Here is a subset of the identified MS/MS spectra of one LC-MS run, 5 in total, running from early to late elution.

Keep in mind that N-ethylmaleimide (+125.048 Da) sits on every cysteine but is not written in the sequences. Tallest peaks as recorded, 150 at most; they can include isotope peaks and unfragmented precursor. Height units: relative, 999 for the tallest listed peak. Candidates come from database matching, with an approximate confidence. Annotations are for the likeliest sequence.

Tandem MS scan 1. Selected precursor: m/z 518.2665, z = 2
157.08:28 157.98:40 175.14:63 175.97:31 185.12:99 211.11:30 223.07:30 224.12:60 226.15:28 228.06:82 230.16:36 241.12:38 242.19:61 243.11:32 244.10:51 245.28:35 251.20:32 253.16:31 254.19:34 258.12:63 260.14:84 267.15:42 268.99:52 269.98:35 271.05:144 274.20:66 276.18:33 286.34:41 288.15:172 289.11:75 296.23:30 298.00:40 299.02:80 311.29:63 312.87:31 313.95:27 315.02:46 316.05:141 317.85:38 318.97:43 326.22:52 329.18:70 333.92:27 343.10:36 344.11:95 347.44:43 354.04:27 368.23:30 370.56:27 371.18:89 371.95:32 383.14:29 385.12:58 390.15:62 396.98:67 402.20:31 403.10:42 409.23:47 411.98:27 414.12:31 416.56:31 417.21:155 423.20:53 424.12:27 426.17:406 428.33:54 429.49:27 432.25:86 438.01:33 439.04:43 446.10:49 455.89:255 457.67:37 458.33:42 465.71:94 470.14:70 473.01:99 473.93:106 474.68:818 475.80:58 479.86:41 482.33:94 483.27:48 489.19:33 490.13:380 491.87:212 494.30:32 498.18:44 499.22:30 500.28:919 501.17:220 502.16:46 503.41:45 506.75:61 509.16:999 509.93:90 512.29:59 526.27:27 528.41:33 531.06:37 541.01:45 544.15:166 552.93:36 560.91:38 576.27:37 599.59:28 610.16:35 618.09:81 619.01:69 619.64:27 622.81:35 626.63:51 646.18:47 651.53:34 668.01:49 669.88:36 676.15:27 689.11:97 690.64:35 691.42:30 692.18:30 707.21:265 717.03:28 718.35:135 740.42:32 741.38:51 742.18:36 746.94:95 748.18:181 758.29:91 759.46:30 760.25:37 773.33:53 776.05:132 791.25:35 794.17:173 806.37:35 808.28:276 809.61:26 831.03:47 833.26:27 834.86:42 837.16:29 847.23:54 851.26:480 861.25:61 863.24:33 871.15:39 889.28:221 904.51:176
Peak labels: 260.14 is y2 | 544.15 is y4 | 707.21 is y5 | 794.17 is y6 | 851.26 is y7 | 426.17 is y7²⁺ | 474.68 is y8²⁺ | 185.12 is b2 | 491.87 is b5 | 776.05 is b7 | 889.28 is b8 | 473.93 is b5-H2O | 758.29 is b7-H2O | 509.16 is p-H2O²⁺ | 759.46 is b7-H2O iso1
Peptide matches:
1) SPGSYFHLK	almost certain, 99%

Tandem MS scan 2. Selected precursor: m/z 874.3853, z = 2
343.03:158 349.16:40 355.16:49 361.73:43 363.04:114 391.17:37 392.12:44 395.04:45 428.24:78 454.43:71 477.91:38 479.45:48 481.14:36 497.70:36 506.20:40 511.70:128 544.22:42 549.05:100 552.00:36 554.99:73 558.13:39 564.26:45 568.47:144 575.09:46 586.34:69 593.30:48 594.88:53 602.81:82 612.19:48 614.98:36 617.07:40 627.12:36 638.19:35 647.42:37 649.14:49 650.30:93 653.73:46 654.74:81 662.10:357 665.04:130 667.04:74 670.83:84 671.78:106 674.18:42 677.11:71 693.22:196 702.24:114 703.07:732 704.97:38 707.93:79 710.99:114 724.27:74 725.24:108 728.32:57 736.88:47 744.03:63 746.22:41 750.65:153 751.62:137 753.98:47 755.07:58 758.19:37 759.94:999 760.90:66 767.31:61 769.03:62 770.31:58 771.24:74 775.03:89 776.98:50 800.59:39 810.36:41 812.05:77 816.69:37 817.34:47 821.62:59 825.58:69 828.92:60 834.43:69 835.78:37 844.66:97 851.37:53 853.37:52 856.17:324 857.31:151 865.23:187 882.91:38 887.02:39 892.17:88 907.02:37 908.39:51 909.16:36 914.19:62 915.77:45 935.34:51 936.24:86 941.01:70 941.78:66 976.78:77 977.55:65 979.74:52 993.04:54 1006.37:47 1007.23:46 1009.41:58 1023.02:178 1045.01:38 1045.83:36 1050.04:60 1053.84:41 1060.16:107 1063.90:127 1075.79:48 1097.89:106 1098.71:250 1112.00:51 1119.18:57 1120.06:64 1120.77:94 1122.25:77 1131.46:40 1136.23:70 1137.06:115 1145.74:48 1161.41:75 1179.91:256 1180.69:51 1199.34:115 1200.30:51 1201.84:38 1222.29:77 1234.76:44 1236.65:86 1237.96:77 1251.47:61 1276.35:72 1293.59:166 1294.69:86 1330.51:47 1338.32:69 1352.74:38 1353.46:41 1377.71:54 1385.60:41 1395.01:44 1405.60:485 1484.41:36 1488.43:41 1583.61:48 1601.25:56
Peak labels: 363.04 is y3 | 549.05 is y4 | 936.24 is y7 | 1251.47 is y10 | 654.74 is y11²⁺ | 1405.60 is y12 | 703.07 is y12²⁺ | 759.94 is y13²⁺ | 343.03 is b3 | 612.19 is b6 | 725.24 is b7 | 1199.34 is b11 | 1583.61 is b14-H2O | 865.23 is p-H2O²⁺ | 1200.30 is b11 iso1
Peptide matches:
1) DINPGDLSEEEWSEK	almost certain, 99%

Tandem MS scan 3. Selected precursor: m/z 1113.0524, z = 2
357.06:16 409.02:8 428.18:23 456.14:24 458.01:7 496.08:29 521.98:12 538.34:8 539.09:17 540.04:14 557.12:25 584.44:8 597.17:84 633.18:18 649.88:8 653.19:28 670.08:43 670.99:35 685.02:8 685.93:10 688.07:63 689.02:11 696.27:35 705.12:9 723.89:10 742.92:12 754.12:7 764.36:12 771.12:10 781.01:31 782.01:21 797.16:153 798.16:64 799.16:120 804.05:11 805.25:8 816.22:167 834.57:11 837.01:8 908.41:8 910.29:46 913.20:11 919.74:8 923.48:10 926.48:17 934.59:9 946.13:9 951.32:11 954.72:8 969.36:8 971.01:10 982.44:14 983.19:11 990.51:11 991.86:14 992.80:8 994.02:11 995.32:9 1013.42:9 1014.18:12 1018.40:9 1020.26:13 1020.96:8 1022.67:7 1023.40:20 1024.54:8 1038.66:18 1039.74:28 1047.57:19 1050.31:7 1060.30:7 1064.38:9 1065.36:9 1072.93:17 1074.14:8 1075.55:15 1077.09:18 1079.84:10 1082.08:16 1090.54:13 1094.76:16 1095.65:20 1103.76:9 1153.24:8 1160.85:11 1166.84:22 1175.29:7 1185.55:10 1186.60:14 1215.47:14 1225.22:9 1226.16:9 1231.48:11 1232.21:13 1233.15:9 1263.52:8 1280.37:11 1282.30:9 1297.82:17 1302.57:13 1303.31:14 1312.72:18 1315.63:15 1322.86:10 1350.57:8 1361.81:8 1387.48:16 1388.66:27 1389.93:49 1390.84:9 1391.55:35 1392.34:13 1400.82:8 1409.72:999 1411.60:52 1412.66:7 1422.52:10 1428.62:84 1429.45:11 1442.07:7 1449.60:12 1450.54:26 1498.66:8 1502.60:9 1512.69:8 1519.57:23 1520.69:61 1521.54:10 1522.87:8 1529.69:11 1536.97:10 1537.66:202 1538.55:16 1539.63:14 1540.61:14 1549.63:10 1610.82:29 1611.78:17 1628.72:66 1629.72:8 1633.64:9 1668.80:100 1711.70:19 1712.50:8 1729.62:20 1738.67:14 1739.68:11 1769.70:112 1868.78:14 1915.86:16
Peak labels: 496.08 is y4 | 597.17 is y5 | 696.27 is y6 | 797.16 is y7 | 910.29 is y8 | 1409.72 is y13 | 1537.66 is y14 | 1668.80 is y15 | 1769.70 is y16 | 456.14 is b4 | 557.12 is b5 | 688.07 is b6 | 816.22 is b7 | 1428.62 is b13 | 1628.72 is b15 | 1391.55 is y13-H2O | 1519.57 is y14-H2O | 1520.69 is y14-NH3 | 670.08 is b6-H2O | 799.16 is b7-NH3 | 1411.60 is b13-NH3 | 1610.82 is b15-H2O | 428.18 is a4 | 689.02 is b6 iso1 | 1412.66 is b13-NH3 iso1 | 1429.45 is b13 iso1 | 1521.54 is y14-NH3 iso1 | 1538.55 is y14 iso1 | 1611.78 is b15-H2O iso1 | 1629.72 is b15 iso1
Peptide matches:
1) IENVTMQPSDSLITVTGEYK	almost certain, 99%

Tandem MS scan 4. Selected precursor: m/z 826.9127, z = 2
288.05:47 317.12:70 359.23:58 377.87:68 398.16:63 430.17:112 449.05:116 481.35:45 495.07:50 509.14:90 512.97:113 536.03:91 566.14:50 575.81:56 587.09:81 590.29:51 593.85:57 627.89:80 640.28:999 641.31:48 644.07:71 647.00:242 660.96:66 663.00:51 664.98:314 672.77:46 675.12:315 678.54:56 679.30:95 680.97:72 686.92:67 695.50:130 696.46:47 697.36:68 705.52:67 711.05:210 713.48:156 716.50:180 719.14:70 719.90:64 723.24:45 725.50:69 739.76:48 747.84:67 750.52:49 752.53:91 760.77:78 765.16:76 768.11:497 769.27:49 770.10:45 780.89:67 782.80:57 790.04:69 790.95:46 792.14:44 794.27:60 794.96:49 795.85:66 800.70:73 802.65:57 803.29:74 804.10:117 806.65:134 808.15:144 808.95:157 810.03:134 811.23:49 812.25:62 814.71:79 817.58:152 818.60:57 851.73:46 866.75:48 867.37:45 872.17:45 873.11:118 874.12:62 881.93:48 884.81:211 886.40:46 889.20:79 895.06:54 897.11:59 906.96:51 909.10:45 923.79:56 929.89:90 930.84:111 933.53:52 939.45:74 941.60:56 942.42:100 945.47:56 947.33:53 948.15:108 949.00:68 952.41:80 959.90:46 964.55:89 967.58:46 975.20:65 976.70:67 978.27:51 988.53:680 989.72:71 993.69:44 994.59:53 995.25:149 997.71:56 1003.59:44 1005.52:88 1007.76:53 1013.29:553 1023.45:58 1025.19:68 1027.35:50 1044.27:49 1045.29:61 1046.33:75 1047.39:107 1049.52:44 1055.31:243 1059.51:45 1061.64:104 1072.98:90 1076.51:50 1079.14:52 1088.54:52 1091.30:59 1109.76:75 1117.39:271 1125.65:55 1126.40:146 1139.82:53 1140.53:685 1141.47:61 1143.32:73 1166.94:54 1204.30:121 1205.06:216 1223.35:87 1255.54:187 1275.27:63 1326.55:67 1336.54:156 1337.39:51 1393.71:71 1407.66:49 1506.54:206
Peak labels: 317.12 is y3 | 430.17 is y4 | 640.28 is y6 | 768.11 is y8 | 988.53 is y10 | 1117.39 is y11 | 1204.30 is y12 | 377.87 is b3 | 449.05 is b4 | 536.03 is b5 | 664.98 is b6 | 942.42 is b9 | 1013.29 is b10 | 1223.35 is b12 | 1336.54 is b13 | 1506.54 is b15 | 647.00 is b6-H2O | 995.25 is b10-H2O | 817.58 is p-H2O²⁺ | 641.31 is y6 iso1 | 989.72 is y10 iso1 | 1337.39 is b13 iso1
Peptide matches:
1) DFDASEYGGAPLLGLK	almost certain, 99%

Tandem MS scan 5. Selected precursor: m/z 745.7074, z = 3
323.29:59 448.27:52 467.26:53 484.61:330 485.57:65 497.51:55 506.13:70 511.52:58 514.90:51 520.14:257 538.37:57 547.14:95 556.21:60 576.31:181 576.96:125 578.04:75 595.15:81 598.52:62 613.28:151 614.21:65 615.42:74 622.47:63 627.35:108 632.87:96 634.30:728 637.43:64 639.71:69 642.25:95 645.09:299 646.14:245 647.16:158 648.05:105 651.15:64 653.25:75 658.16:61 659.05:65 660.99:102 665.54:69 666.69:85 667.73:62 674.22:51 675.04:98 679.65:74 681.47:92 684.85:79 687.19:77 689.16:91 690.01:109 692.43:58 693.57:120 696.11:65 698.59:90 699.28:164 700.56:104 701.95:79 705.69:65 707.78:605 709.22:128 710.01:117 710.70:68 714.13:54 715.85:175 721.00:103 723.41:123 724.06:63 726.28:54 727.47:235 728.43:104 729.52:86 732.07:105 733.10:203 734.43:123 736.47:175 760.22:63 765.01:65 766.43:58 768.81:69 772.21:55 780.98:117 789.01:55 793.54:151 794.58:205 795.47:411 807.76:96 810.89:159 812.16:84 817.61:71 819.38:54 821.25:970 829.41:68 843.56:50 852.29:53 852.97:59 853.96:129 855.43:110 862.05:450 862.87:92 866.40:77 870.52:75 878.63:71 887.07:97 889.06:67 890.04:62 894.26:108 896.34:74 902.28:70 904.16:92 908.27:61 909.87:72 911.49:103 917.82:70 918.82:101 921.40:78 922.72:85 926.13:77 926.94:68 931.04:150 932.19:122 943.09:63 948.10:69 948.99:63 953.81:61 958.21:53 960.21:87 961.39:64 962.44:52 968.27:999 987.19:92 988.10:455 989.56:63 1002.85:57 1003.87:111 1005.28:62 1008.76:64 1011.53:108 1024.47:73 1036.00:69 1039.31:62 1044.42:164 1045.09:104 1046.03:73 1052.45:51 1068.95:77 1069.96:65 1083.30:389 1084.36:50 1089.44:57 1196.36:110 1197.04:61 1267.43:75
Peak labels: 595.15 is y5 | 821.25 is y7 | 1083.30 is y9 | 1196.36 is y10 | 988.10 is y17²⁺ | 659.05 is b5 | 855.43 is b7 | 1039.31 is b9 | 520.14 is b9²⁺ | 707.78 is b12²⁺ | 894.26 is b15²⁺ | 1045.09 is b18²⁺ | 484.61 is b8²⁺ or y8²⁺ | 634.30 is y11²⁺ or b11²⁺ | 968.27 is y8 or b8 | 1084.36 is y9 iso1
Peptide matches:
1) MQENRPVIALDFPEFSDVK	almost certain, 99%

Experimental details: Digestion protease: trypsin. These are CID spectra acquired on Orbitrap Fusion Lumos. Expect fragment mass errors of up to 0.5 m/z.